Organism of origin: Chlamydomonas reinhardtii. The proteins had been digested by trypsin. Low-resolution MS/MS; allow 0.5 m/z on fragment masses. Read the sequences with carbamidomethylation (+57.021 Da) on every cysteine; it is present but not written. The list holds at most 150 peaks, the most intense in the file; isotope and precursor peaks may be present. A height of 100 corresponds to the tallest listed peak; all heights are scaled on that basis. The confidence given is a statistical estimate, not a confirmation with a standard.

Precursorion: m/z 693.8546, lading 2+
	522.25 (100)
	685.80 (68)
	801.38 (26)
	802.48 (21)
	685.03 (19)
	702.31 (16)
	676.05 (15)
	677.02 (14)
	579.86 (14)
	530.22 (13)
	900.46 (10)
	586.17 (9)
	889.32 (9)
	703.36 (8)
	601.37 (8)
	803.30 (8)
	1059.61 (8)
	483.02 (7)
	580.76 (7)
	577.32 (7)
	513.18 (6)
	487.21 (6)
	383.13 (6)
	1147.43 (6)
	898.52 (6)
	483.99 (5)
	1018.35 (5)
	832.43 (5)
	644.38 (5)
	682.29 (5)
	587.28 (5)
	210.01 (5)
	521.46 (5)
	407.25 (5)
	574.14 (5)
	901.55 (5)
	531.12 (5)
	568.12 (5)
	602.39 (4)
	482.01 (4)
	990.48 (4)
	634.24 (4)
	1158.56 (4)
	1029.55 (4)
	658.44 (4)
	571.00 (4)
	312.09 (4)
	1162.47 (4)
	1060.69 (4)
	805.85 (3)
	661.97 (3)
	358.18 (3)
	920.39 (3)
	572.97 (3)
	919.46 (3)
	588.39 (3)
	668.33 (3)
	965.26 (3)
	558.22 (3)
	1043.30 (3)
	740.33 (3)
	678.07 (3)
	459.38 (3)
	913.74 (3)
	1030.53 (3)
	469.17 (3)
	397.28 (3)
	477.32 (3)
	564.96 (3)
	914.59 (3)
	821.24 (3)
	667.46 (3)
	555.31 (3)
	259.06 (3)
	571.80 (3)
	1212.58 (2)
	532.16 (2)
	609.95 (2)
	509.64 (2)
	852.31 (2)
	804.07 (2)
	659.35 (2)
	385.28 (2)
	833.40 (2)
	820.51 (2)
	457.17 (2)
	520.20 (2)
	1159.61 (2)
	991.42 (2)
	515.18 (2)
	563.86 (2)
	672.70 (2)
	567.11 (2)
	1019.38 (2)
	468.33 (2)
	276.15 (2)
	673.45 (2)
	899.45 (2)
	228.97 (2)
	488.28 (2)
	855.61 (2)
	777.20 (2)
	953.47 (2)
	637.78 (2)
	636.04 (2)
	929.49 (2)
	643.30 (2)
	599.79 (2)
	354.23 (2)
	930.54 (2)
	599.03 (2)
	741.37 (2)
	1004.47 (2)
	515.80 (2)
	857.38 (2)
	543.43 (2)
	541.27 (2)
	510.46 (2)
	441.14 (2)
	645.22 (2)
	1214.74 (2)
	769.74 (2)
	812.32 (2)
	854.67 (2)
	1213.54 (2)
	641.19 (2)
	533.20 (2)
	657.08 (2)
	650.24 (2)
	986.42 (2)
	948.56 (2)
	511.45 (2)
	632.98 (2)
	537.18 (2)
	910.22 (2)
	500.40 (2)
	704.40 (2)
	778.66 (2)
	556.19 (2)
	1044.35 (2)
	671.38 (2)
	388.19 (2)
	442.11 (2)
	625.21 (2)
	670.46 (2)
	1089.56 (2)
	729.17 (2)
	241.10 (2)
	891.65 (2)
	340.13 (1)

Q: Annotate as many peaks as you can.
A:
- y2 +HR, 312.09
- y3 +A, 383.13
- y4 +F, 530.22
- y5 +A, 601.37
- y6 +T, 702.31
- y7 +V, 801.38
- y8 +V, 900.46
- y9 +E, 1029.55
- y10 +E, 1158.56
- y10(2+), 579.86
- b3 +VEE, 358.18
- b4 +E, 487.21
- b5 +V, 586.17
- b11, 1212.58
- y4-NH3, 513.18
- b4-H2O, 469.17
- b5-H2O, 568.12
- a5, 558.22
- prec-H2O(2+), 685.03
- prec-NH3(2+), 685.80
- b4 isotope, 488.28
- y4 isotope, 531.12
- y6 isotope, 703.36
- y8 isotope, 901.55
- y9 isotope, 1030.53
- y10 isotope, 1159.61
- b11 isotope, 1213.54

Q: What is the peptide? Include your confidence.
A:
1) VEEEVVTAFAHR | 99%

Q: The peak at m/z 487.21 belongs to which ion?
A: The ion b4 accounts for m/z 487.21: the first 4 residues (VEEE), charge 1+.

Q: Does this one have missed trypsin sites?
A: Count: 0.

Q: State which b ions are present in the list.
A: b3, b4, b5 and b11.